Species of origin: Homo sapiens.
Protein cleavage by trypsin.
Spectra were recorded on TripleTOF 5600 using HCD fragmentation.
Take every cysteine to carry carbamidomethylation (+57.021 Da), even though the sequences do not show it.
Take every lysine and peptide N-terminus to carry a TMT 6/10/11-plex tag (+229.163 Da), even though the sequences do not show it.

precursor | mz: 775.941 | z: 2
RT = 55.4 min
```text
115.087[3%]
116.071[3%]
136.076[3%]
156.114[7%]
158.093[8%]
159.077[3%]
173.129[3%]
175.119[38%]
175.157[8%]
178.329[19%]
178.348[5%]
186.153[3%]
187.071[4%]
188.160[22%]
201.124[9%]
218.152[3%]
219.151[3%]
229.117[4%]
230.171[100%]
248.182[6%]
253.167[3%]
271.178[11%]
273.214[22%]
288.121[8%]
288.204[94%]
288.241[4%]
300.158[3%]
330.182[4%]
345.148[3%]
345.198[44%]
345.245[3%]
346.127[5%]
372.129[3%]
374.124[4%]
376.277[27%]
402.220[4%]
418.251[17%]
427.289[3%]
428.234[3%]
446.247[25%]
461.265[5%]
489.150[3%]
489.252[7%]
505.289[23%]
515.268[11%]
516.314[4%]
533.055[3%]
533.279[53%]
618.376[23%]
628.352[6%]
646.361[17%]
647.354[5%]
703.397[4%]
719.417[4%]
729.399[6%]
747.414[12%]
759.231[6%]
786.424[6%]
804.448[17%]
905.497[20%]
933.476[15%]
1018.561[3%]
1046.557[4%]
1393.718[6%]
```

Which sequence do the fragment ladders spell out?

With a charge of 2+, the precursor at m/z 775.941 amounts to 1549.867 Da as a neutral molecule.

The b ladder begins at 1.007 (a proton) and is read from the N-terminus:
b1 345.198: +344.191 = D with the terminal +229.16
b2 446.247: +101.049 = T
b3 533.279: +87.032 = S
b4 646.361: +113.082 = L/I
b5 747.414: +101.053 = T
b? 933.476: +186.062 = a mass that would fit W, or A + D, or E + G
b? 1046.557: +113.081 = L/I
From the end of the b ladder to the whole peptide (MH+, less water): 486.31 = a mass that would fit E + K(+229.16)

These steps get as far as DTSLT[186.062 Da]L[486.31 Da], leaving the gaps open. L stands for leucine or isoleucine, which have the same mass.

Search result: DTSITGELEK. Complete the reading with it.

The gap of 186.062 is GE, calculated 186.064.
The gap of 486.31 is EK(tmt), calculated 486.300.
Calculated mass 1549.860 Da; observed 1549.867 Da.

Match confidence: 0.99
Matched peaks:
376.277 → y1
345.198 → b1
446.247 → b2
533.279 → b3
646.361 → b4
747.414 → b5
933.476 → b7
1046.557 → b8
428.234 → b2-H2O
515.268 → b3-H2O
628.352 → b4-H2O
729.399 → b5-H2O
786.424 → b6-H2O
418.251 → a2
505.289 → a3
719.417 → a5
1018.561 → a8
288.121 → internal TGE
300.158 → internal GEL
230.171 → intact tag